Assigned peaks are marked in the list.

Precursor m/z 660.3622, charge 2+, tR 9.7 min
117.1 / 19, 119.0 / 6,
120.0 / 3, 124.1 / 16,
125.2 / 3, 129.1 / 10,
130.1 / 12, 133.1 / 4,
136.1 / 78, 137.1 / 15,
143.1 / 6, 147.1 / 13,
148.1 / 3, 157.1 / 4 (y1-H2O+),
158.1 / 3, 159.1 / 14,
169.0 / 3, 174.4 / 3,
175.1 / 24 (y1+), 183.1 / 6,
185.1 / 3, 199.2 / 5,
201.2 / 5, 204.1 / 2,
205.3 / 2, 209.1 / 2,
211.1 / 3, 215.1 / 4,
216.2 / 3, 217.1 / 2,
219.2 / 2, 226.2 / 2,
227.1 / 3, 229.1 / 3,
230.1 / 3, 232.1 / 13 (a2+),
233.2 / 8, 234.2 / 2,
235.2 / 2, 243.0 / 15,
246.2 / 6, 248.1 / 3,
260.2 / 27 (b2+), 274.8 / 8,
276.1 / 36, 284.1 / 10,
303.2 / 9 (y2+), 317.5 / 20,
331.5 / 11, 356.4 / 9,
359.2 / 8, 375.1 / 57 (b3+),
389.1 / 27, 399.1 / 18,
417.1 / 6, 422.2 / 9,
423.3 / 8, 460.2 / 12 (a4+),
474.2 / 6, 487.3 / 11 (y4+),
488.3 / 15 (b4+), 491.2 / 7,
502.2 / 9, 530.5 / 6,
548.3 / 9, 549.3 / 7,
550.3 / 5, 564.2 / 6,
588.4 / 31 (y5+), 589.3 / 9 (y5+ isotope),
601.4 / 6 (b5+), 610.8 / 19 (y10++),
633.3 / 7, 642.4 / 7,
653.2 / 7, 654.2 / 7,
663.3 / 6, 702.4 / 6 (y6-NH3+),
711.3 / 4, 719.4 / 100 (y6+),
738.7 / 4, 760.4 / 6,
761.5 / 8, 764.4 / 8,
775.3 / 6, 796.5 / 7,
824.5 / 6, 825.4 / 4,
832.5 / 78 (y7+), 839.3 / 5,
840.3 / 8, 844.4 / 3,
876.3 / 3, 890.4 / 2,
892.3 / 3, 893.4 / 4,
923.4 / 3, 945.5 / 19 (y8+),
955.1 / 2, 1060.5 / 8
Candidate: VC[Carbamidomethyl]DLIMTAIKR
Reliability: high
PTMs: carbamidomethylation on C2; Molecular formula: C56H102N16O16S2; Mass error: -0.2 ppm; Measured neutral mass: 1318.710 Da; Order taken from the database: A8-I9

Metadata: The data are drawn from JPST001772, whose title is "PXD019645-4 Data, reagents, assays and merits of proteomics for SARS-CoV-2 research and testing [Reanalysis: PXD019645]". Cell lysates digested, fractionated, analysed by LC-MS/MS on an Orbitrap Fusion Lumos. The digesting enzyme was trypsin. Measured on Orbitrap Fusion Lumos. Expect fragment mass errors of up to 0.5 m/z.